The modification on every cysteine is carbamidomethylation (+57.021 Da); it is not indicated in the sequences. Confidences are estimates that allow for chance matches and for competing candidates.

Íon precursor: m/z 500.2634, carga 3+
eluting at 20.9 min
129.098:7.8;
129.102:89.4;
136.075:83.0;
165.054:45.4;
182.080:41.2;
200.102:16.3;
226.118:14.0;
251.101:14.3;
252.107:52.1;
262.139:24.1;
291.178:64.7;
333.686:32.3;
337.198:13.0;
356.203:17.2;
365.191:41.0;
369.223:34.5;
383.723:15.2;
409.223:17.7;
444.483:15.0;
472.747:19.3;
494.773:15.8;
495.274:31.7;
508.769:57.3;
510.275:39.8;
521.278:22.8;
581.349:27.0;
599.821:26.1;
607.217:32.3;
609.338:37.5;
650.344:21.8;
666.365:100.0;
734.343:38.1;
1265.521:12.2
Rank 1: AQRPGVGVGGHISTY
P(correct): 99%
Molecular formula: C65H103N21O20; Matched intensity: 56%; Cleavages seen: 8 of 14; Species: Mycolicibacterium smegmatis; Precursor neutral mass: 1497.768 Da; Residues whose order the peaks leave open: A1-Q2, P4-G5, G9-H11, I12-T14
What each peak is:
136.075,Imm-Y
182.080,y1
200.102,b2
252.107,internal-GGH
333.686,b7++
356.203,b3
365.191,internal-GGHI
508.769,b11++
510.275,b5
581.349,a6
599.821,b13-H2O++
609.338,b6
650.344,y13++
666.365,b7
734.343,y7

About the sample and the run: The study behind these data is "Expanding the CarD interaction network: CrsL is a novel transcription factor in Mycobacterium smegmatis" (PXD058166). This one is from Mycolicibacterium smegmatis. Sample conditions: material: cells; genotype: wild type (untagged); time: stationary phase (24 h); medium: Middlebrook 7H9 with 0.2% glycerol and 0.05% Tween 80; extract: anti-FLAG immunoprecipitation eluate. Cleavage enzyme: trypsin. Fragmentation was carried out by HCD, with Orbitrap Fusion Lumos as the instrument.